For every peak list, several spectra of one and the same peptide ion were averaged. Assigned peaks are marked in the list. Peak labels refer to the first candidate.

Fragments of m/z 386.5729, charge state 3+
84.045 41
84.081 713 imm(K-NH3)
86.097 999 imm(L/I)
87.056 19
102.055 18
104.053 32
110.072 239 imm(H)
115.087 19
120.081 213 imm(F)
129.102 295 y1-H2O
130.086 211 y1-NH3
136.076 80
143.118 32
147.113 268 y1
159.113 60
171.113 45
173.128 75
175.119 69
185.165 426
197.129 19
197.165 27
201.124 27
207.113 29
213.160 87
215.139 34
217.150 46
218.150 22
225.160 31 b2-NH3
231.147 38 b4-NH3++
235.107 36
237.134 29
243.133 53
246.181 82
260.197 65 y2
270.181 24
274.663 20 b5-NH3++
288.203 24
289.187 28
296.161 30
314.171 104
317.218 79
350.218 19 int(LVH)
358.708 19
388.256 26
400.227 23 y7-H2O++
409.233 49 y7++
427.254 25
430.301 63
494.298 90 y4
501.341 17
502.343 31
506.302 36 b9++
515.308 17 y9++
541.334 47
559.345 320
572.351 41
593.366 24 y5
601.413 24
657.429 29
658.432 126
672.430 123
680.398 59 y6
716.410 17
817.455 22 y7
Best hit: KLVHSVSFLK (near certain, 99%)
Modifications: none | Cleavages seen: 7 of 9 | Protein match: Sodium/glutamate symporter (gltS, P0AER8)

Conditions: Derived from Escherichia coli. Fragmentation | HCD.